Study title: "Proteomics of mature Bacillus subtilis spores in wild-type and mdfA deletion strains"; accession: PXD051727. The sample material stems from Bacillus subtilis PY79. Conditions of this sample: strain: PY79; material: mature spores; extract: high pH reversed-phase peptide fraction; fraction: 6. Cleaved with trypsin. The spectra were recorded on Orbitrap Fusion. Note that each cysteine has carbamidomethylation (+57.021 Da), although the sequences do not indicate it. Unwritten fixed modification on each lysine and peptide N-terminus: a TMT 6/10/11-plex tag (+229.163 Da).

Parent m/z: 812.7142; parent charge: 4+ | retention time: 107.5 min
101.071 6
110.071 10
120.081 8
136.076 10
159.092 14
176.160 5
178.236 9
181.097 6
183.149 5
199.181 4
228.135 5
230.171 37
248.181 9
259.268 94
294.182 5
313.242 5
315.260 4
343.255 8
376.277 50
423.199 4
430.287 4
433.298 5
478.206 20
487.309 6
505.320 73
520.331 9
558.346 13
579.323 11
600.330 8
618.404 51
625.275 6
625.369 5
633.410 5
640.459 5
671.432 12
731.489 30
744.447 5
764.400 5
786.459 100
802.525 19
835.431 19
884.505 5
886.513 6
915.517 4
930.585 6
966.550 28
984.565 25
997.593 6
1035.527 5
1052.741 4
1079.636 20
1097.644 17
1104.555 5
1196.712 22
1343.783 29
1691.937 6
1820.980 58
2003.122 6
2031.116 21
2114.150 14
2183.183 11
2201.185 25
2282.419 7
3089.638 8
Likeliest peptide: LSQLDPTIVFPGHGEPITSVQALIEK, probability 99%
PTMs: only the fixed ones
Elemental formula: C143[13C]8H245N33[15N]2O43
Theoretical neutral mass: 3246.8270 Da
Precursor mass error: +0.2 ppm
Bond coverage: 18 of 25
Protein: Probable metallo-hydrolase YqjP (yqjP, P54553)
Taxon: Bacillus subtilis
Observed mass: 3246.828 Da
Order taken from the database: P6-T7, P11-G14, P16-I17, T18-V20
Assigned peaks: 376.277 y1 | 505.320 y2 | 618.404 y3 | 731.489 y4 | 802.525 y5 | 930.585 y6 | 343.255 b1 | 430.287 b2 | 558.346 b3 | 671.432 b4 | 786.459 b5 | 984.565 b7 | 1097.644 b8 | 1196.712 b9 | 1343.783 b10 | 1691.937 b14 | 1820.980 b15 | 2031.116 b17 | 487.309 y2-H2O | 966.550 b7-H2O | 1079.636 b8-H2O | 2114.150 b18-H2O | 2201.185 b19-H2O | 315.260 a1 | 2003.122 a17 | 228.135 internal VQ | 478.206 internal PGHGE | 101.071 immonium Q | 110.071 immonium H | 120.081 immonium F | 230.171 tag ion